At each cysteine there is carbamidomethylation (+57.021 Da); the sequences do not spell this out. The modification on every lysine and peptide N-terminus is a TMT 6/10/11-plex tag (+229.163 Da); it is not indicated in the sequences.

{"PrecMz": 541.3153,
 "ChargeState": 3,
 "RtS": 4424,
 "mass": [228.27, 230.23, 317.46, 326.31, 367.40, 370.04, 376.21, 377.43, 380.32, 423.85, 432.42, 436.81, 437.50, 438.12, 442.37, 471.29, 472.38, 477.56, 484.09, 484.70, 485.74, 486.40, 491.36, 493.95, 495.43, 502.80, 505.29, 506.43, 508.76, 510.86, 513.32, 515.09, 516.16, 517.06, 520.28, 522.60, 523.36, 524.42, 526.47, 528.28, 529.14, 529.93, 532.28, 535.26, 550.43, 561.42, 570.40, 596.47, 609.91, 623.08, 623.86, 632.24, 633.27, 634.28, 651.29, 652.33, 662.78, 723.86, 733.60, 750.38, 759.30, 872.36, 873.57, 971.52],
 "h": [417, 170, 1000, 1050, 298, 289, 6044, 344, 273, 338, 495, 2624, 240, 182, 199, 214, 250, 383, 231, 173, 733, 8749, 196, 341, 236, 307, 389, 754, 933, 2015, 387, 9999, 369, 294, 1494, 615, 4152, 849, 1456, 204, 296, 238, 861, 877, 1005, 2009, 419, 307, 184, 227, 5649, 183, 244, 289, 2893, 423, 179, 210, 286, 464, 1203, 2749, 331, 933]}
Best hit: TQNGEIVQFK - almost certain, 99%
Mods: only the fixed ones | Theoretical neutral mass: 1620.9241 Da | Precursor mass error: -0.0 ppm | Neutral mass: 1620.924 Da | Residues the ladder does not order: T1-E5
Ion assignments:
486.40,b7 2+
376.21,y1
623.86,b9 2+
523.36,y2
651.29,y3
872.36,b6
436.81,b6 2+
759.30,b5
326.31,y3 2+
550.43,b8 2+
971.52,b7
535.26,precursor-H2O 3+
524.42,y2 isotope
432.42,y5 2+
750.38,y4
652.33,y3 isotope
505.29,y2-H2O
634.28,y3-NH3
380.32,b5 2+

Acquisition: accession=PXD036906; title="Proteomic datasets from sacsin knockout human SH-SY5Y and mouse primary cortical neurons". The sample analysed here came from Mus musculus. enzyme=trypsin. These are CID spectra. Fragment masses are of low resolution, good to about 0.5 m/z.